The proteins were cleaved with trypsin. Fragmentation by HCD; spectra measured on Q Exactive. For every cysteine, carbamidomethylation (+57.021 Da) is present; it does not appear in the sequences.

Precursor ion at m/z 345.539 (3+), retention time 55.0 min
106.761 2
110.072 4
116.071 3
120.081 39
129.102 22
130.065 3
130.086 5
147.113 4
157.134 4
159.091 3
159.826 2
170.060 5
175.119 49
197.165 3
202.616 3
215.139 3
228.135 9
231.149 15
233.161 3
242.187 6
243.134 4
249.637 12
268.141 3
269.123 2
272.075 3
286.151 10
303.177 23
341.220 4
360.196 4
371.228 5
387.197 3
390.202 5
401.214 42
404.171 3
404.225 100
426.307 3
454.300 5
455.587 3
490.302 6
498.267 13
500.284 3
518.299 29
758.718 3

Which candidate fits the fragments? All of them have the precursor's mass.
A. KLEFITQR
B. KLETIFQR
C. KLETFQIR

(A)

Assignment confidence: 0.99
Labelled peaks:
ion	m/z
imm. F	120.081
y1	175.119
y3^2+	202.616
IT internal	215.139
b2	242.187
LE internal	243.134
y2-NH3	286.151
y2	303.177
b3	371.228
y3-NH3	387.197
LEF internal	390.202
y3	404.225
a4	490.302
b4-H2O	500.284
b4	518.299